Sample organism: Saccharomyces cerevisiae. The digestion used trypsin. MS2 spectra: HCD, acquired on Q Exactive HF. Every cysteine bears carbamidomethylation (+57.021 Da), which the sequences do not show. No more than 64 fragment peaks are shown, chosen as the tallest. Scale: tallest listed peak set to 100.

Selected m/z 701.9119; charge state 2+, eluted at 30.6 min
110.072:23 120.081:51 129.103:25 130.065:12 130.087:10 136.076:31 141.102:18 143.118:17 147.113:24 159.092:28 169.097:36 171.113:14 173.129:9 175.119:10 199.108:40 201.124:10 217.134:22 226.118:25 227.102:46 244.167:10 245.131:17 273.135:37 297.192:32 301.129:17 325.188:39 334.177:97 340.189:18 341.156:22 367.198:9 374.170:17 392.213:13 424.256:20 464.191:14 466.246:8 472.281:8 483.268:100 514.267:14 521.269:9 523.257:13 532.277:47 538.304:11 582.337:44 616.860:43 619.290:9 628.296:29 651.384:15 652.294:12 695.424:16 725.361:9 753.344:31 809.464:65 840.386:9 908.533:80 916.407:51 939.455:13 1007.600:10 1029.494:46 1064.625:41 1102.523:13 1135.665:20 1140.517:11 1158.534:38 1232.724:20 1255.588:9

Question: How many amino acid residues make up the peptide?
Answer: It contains 15 residues.

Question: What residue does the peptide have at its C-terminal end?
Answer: Residue: arginine (R).

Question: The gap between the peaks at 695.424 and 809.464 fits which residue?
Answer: The spacing comes out at 114.040. That corresponds to asparagine (N), residue mass 114.043.

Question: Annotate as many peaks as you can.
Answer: a2 = 143.118 | b2 = 171.113 | y1 = 175.119 | PAG internal = 226.118 | PAGV internal = 325.188 | NIVP internal = 424.256 | y5-NH3 = 466.246 | y5 = 483.268 | y6 = 582.337 | y13(2+) = 616.860 | y7 = 695.424 | y8 = 809.464 | y9 = 908.533 | y10 = 1007.600 | y11 = 1064.625 | y12 = 1135.665 | y13 = 1232.724

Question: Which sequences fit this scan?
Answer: GIPAGVVNIVPGPGR, probability 0.99